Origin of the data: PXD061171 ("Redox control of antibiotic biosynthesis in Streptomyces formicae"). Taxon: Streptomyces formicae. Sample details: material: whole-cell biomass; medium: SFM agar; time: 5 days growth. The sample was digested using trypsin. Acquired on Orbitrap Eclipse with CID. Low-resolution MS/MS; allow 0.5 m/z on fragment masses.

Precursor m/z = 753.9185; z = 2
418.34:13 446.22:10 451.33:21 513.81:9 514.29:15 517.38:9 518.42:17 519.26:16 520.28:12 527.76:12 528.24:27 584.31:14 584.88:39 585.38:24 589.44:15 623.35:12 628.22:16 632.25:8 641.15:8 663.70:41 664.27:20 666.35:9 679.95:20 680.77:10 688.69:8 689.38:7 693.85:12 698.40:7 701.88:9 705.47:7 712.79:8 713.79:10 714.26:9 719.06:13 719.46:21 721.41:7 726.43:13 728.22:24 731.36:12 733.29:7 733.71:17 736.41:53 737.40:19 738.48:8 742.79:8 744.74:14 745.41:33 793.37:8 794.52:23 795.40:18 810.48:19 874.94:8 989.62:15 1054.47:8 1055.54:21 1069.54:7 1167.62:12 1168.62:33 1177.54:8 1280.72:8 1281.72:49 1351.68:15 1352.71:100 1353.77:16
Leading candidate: (+304.21)-VDFAGPYLLAH
Estimated probability: 90%
Precursor mass error: +1.4 ppm | Bond coverage: 6 of 10 | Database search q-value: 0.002 | Order taken from the database: V1-F3, A4-G5, P6-Y7
Identified fragments:
| m/z | ion |
|---|---|
| 666.35 | b3+ |
| 794.52 | b5+ |
| 1054.47 | b7+ |
| 1167.62 | b8+ |
| 1280.72 | b9+ |
| 1351.68 | b10+ |
| 719.46 | b4-H2O+ |